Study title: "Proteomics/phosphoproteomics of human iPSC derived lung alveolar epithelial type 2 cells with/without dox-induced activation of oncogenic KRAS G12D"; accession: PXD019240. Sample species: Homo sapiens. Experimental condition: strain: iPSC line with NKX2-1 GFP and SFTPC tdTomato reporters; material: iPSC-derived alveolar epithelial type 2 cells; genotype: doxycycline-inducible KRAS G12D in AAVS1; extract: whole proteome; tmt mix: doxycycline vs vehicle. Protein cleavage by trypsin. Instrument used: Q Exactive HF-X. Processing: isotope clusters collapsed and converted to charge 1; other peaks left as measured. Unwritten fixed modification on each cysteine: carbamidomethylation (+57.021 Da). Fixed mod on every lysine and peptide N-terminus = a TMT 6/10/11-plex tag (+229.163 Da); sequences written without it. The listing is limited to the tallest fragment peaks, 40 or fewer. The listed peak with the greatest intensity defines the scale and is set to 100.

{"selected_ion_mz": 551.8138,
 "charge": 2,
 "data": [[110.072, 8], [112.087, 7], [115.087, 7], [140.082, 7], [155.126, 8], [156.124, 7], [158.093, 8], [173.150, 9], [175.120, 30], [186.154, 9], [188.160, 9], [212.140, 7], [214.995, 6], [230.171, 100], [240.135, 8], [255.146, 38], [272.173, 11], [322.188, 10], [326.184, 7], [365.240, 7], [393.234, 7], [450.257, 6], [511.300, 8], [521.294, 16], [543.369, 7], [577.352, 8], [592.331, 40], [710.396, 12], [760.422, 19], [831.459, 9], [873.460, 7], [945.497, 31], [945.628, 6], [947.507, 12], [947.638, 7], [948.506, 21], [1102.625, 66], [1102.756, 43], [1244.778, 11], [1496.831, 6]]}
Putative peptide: YGAAPAAPR [0.99]
Mods: only the fixed ones
Chemical formula: C47[13C]4H80N13[15N]O13
Monoisotopic mass: 1101.6134 Da
Mass error: -0.3 ppm
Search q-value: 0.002
From protein: Ribitol 5-phosphate transferase FKRP (FKRP, Q9H9S5)
Species: Homo sapiens
Labelled peaks: 175.12: y1 | 272.17: y2 | 511.30: y5 | 710.40: y8 | 393.23: b1 | 450.26: b2 | 521.29: b3 | 592.33: b4 | 760.42: b6 | 831.46: b7 | 158.09: y1-NH3 | 255.15: y2-NH3 | 326.18: y3-NH3 | 365.24: a1 | 1102.63: parent | 240.14: int(AAP) | 112.09: imm R-NH3 | 230.17: cleaved tag